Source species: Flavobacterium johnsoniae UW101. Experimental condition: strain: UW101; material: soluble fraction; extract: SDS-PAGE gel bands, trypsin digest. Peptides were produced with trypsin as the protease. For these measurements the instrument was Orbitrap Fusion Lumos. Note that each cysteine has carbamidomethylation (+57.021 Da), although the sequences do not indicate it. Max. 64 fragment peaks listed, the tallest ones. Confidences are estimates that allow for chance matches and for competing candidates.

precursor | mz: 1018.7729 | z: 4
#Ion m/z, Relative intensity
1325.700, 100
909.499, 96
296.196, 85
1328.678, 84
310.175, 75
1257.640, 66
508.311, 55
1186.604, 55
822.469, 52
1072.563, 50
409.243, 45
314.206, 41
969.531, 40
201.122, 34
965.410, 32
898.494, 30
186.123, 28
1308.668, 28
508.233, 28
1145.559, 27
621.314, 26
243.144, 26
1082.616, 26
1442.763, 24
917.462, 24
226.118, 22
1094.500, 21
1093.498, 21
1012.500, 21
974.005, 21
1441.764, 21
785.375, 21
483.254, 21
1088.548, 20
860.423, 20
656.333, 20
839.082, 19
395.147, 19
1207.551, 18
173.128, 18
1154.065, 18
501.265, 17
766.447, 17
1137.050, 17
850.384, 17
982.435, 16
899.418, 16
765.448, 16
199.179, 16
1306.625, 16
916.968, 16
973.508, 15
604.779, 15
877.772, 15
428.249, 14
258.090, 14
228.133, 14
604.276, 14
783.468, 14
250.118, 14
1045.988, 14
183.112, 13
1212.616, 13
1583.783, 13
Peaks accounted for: [(1325.700, "b13"), (909.499, "y9"), (296.196, "b3-H2O"), (1328.678, "y13"), (310.175, "y2"), (1257.640, "y12"), (508.311, "y4"), (1186.604, "y11"), (822.469, "y8"), (1072.563, "y10"), (409.243, "y3"), (314.206, "b3"), (969.531, "b9"), (201.122, "b2"), (898.494, "b8"), (1308.668, "b13-NH3"), (508.233, "internal PCHL"), (1145.559, "b21^2"), (621.314, "internal PCHLI"), (243.144, "internal NK"), (1082.616, "b10"), (1442.763, "y14+i"), (917.462, "b17^2+i"), (974.005, "b18^2+i"), (1441.764, "y14"), (860.423, "b16^2"), (656.333, "y13-NH3^2"), (395.147, "internal PCH"), (173.128, "a2"), (766.447, "b7-NH3"), (1137.050, "b21-NH3^2"), (765.448, "y7"), (916.968, "b17^2"), (973.508, "b18^2"), (877.772, "b24^3"), (428.249, "internal SLLN"), (258.090, "internal PC"), (228.133, "internal LN"), (783.468, "b7"), (183.112, "b2-H2O")]
Ranking: {"ISLLNKNDALGADPCHLINDDKNVIAANYSGGSIVVYK": "high"}
Formula: C178H287N49O58S | Calculated monoisotopic mass: 4071.0735 Da | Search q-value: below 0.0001 | Measured neutral mass: 4071.062 Da